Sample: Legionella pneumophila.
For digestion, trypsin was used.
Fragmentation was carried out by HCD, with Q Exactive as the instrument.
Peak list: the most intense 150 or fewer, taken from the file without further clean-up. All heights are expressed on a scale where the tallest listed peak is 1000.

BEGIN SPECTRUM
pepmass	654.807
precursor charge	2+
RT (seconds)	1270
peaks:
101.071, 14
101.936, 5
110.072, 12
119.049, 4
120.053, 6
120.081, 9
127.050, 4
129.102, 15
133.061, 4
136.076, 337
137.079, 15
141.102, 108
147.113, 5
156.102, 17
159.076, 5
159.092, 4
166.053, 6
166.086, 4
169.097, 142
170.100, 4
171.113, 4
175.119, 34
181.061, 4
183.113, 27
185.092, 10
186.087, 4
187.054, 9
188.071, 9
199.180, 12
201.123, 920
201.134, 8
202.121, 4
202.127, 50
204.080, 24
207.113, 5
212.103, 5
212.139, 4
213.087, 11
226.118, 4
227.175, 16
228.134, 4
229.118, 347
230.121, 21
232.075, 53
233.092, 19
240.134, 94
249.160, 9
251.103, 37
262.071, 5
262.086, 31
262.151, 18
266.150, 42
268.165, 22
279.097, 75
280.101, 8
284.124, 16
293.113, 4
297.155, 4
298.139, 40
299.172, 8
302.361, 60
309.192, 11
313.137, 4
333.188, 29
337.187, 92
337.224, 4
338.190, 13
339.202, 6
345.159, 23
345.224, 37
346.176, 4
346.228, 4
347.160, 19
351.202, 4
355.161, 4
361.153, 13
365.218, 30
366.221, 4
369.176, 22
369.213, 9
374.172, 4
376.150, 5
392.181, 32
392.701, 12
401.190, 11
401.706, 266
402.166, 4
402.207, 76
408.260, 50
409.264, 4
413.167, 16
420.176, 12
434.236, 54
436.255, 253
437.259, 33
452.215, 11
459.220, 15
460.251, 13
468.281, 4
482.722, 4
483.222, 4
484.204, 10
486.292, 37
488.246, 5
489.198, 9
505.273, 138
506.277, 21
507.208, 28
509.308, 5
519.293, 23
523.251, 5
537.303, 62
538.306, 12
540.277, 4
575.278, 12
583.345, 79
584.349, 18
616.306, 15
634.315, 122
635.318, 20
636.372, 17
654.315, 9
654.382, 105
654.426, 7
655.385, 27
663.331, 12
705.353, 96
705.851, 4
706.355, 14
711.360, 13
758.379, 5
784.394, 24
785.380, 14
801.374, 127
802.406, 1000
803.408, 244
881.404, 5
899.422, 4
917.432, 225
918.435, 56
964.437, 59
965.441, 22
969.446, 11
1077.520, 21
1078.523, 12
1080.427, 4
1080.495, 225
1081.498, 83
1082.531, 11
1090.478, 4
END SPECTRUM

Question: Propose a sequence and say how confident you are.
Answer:
#1 DIYDPAEATASR - 99%

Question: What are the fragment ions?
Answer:
175.12 y(1)
262.15 y(2)
333.19 y(3)
434.24 y(4)
505.27 y(5)
634.32 y(6)
705.35 y(7)
802.41 y(8)
401.71 y(8)++
917.43 y(9)
459.22 y(9)++
1080.50 y(10)
229.12 b(2)
392.18 b(3)
507.21 b(4)
488.25 y(5)-NH3
616.31 y(6)-H2O
784.39 y(8)-H2O
785.38 y(8)-NH3
392.70 y(8)-H2O++
899.42 y(9)-H2O
374.17 b(3)-H2O
489.20 b(4)-H2O
201.12 a(2)
141.10 internal PA-CO
159.08 internal AS
169.10 internal PA
185.09 internal DP-CO
213.09 internal DP
251.10 internal YD-CO
279.10 internal YD
284.12 internal DPA
298.14 internal PAE
369.18 internal PAEA
376.15 internal YDP
413.17 internal DPAE
136.08 Imm-Y
137.08 Imm-Y 13C
170.10 internal PA 13C
202.13 a(2) 13C
230.12 b(2) 13C
280.10 internal YD 13C
402.21 y(8)++ 13C
506.28 y(5) 13C
635.32 y(6) 13C
706.36 y(7) 13C
803.41 y(8) 13C
918.44 y(9) 13C
1081.50 y(10) 13C

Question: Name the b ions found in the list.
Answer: b2, b3 and b4.

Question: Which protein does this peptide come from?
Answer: IcmB protein (icmB, Q6QG64), residues 106 to 117; number of other genes with the same peptide: 1.

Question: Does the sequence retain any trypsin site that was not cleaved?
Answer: No.